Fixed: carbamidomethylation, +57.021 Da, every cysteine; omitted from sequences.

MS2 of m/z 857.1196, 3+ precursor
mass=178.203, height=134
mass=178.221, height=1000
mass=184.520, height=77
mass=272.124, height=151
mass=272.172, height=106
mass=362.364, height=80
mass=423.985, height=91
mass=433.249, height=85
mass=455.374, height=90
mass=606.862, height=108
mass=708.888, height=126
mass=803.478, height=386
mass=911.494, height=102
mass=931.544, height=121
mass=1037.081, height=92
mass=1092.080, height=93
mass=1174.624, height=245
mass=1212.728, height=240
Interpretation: VGDVQGQESESQLPTK(+114.04)IILTGQK
Chance of being right: 45%
Alternatives: VGDVQGQESESQLPTKIILTGQK(+114.04) (15%)
The peaks do not settle the modification site.
Precursor neutral mass: 2568.337 Da
Assigned peaks (top candidate): y10 (1212.728), b3 (272.124), y10++ (606.862), y4 (433.249)

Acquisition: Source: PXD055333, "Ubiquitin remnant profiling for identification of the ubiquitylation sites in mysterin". The sample was taken from Homo sapiens. The protease here was trypsin. The fragmentation method was HCD, and the measurements were made on Orbitrap Fusion Lumos.